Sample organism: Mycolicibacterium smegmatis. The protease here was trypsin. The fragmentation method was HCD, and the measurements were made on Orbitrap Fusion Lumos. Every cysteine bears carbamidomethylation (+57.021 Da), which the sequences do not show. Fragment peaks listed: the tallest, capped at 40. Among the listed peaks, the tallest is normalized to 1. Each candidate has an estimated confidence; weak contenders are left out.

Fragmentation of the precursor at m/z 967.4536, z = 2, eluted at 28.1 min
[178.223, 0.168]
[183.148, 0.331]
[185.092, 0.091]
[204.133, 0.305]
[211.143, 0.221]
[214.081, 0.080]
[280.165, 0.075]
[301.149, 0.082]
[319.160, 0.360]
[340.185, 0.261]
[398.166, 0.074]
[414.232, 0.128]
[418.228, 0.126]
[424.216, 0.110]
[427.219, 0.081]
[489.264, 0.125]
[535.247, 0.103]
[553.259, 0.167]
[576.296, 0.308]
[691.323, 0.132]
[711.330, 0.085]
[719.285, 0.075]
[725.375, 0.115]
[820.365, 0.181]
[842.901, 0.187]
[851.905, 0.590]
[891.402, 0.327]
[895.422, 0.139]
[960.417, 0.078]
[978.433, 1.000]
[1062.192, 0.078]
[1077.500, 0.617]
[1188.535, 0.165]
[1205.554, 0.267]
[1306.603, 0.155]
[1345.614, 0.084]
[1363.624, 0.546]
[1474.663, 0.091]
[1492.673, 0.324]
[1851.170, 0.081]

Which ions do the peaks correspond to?
183.148 = int PI-28; 185.092 = int SP; 204.133 = y2; 211.143 = int PI; 214.081 = b3-18; 301.149 = y3-18; 319.160 = y3; 340.185 = int PIE; 418.228 = y4; 424.216 = b5-18; 427.219 = int SPIE; 489.264 = y5; 553.259 = b6-18; 576.296 = y6; 691.323 = y7; 711.330 = b8-18; 820.365 = y8; 842.901 = y17-18^2; 851.905 = y17^2; 891.402 = y9; 895.422 = y18^2; 960.417 = y10-18; 978.433 = y10; 1077.500 = y11; 1188.535 = y12-17; 1205.554 = y12; 1306.603 = y13; 1345.614 = y14-18; 1363.624 = y14; 1474.663 = y15-18; 1492.673 = y15

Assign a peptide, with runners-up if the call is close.
1) GSSPIEGTQVSAEDSAVDGK: 0.99

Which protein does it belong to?
Uncharacterized protein (MSMEI_0387, I7FD99), residues 65 to 84.

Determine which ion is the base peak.
The ion at m/z 978.433 is y10, corresponding to the last 10 residues (SAEDSAVDGK), charge 1+.